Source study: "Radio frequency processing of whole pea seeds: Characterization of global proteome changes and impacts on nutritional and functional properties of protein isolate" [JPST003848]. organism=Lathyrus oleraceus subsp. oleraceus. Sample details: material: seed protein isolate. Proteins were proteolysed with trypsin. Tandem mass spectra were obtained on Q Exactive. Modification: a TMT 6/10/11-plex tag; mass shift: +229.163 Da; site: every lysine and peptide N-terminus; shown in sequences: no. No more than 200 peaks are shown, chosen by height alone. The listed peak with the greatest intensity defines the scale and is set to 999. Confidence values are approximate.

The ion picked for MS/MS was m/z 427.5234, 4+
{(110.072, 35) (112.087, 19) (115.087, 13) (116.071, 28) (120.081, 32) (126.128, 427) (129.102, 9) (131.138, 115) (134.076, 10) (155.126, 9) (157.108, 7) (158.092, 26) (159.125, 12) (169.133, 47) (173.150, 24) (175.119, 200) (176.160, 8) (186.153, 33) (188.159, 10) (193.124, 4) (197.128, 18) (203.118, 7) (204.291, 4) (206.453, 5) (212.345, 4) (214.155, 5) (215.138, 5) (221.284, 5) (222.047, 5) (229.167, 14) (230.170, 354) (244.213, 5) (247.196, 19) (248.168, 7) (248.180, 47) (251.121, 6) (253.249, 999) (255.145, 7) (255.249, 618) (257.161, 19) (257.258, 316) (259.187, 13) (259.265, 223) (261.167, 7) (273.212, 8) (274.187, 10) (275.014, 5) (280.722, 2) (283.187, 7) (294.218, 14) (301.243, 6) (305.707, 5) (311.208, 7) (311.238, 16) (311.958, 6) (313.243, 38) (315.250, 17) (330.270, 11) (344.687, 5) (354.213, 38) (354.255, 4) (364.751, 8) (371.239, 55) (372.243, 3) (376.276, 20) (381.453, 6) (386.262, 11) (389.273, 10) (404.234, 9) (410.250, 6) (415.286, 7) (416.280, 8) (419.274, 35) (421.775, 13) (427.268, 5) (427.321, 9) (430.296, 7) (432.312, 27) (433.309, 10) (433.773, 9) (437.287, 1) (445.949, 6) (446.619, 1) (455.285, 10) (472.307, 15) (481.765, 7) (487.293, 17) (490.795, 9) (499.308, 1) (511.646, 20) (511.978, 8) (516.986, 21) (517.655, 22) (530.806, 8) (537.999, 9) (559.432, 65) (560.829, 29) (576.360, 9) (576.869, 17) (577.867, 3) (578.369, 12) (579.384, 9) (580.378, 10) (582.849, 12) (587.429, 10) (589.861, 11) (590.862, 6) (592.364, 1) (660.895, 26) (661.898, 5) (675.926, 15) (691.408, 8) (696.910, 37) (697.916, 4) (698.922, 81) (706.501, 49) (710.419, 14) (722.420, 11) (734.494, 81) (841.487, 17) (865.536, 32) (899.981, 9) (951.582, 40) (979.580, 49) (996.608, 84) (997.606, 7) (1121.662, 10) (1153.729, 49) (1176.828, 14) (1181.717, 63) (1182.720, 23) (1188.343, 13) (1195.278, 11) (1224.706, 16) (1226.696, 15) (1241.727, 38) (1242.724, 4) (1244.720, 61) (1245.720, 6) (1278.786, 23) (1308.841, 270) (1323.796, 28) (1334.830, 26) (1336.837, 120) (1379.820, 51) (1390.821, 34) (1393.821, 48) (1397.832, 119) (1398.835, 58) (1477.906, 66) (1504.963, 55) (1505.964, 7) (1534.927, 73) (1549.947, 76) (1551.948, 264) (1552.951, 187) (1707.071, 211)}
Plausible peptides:
1. KFMNKPVR (confidence 0.90)
Formula: C70[13C]12H138N17[15N]3O16S | Theoretical neutral mass: 1706.0634 Da | Share of listed intensity explained: 32% | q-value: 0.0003 | Stretches of unproven order: none
Peak annotations: 175.119 (y1) | 274.187 (y2) | 371.239 (y3) | 364.751 (y4^2) | 421.775 (y5^2) | 487.293 (y6^2) | 560.829 (y7^2) | 587.429 (b1) | 294.218 (b1^2) | 734.494 (b2) | 865.536 (b3) | 979.580 (b4) | 1336.837 (b5) | 157.108 (y1-18) | 158.092 (y1-17) | 257.161 (y2-17) | 354.213 (y3-17) | 559.432 (a1) | 706.501 (a2) | 951.582 (a4) | 1308.841 (a5) | 1707.071 (p) | 112.087 (Imm-R-17) | 120.081 (Imm-F) | 230.170 (cleaved tag) | 126.128 (reporter) | 131.138 (reporter) | 372.243 (y3+i)